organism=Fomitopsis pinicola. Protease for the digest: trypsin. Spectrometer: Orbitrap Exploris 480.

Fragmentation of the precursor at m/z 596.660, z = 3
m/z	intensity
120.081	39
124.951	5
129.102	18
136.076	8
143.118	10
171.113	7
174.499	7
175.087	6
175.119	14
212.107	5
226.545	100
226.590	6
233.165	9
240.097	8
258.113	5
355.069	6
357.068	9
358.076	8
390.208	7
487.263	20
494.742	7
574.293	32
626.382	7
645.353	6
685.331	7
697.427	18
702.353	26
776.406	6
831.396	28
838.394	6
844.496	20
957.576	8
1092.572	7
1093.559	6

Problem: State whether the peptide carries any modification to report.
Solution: No, nothing to report.

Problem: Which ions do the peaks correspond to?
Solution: immonium F at 120.081, internal AV-CO at 143.118, internal AV at 171.113, y1 at 175.119, y3 at 390.208, y4 at 487.263, y5 at 574.293, b6 at 626.382, y6-NH3 at 685.331, b7 at 697.427, y6 at 702.353, y7 at 831.396, b8 at 844.496, b9 at 957.576

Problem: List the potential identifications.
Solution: VKLDAVAFIEQSPSQR
Estimated confidence: high
Competing matches: none close

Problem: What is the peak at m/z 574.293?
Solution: What appears at m/z 574.293 is y5, namely the last 5 residues (SPSQR), charge 1+.

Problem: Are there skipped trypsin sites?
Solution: The sequence shows 1: after K2.

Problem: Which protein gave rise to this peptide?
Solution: Diphthine--ammonia ligase (FOMPIDRAFT_49117, S8EHP2, Fomitopsis schrenkii), residues 334 to 349.

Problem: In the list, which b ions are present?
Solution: b6, b7, b8 and b9.